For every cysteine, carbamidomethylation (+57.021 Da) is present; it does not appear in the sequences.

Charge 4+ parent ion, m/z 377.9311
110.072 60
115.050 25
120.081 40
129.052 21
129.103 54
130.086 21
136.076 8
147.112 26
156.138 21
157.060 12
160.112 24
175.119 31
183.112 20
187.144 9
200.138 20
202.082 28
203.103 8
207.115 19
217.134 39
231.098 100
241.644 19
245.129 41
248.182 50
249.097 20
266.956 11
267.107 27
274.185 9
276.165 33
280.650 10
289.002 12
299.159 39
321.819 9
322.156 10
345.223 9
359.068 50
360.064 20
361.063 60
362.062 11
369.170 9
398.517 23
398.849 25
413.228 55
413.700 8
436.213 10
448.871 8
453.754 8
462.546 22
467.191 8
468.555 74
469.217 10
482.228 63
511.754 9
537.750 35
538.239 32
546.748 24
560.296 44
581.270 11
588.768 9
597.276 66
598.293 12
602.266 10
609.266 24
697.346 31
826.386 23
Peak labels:
175.12 → y1 +R
276.17 → y2 +T
413.23 → y3 +H
207.12 → y3++
560.30 → y4 +F
280.65 → y4++
697.35 → y5 +H
826.39 → y6 +E
413.70 → y6++
482.23 → y7++ +H
321.82 → y7+++
546.75 → y8++ +E
597.28 → y9++ +T
398.52 → y9+++
436.21 → y10+++ +L
202.08 → b2 +SN
537.75 → y8-H2O++
538.24 → y8-NH3++
588.77 → y9-NH3++
110.07 → imm H
120.08 → imm F
322.16 → y7+++ isotope
398.85 → y9+++ isotope
Candidate peptides:
* SNLTEHEHFHTR isolated at M+1 [0.90]
Molecular formula: C64H94N22O21
Monoisotopic mass: 1506.6964 Da
Intensity explained: 41%
Bond coverage: 10 of 11
Organism: Homo sapiens
Order taken from the database: S1-N2

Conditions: Organism: Homo sapiens. The proteins underwent trypsin digestion. Fragmentation was done with HCD.